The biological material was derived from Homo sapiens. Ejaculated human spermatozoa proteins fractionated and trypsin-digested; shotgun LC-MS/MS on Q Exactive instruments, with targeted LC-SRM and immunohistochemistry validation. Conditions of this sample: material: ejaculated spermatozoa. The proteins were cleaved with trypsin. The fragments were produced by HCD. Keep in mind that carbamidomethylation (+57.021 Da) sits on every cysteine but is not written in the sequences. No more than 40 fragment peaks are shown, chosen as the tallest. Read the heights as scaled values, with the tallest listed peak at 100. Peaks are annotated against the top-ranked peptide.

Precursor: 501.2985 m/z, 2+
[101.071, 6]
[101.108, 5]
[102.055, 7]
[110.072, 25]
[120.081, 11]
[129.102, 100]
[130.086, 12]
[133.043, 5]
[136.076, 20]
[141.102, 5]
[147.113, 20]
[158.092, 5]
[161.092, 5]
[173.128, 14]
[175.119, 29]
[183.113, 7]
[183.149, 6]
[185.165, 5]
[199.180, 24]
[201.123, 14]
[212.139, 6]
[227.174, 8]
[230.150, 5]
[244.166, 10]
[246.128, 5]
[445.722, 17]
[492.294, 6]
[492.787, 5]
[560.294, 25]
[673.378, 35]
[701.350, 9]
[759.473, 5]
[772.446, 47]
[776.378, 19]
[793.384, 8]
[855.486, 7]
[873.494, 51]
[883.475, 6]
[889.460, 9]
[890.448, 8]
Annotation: y7 = 873.494, y6 = 772.446, y5 = 673.378, y1 = 175.119, y4 = 560.294, y7-H2O = 855.486, prec-H2O++ = 492.294, imm(Q) = 101.071, b2-H2O = 212.139, y1-NH3 = 158.092, prec-NH3++ = 492.787, b2 = 230.150, a1 = 101.108
Top hit: KTVIAQWR
How sure: very high
Mods: none; Molecular formula: C46H76N14O11; From protein: Fatty-acid amide hydrolase 1 (FAAH, O00519); Species: Homo sapiens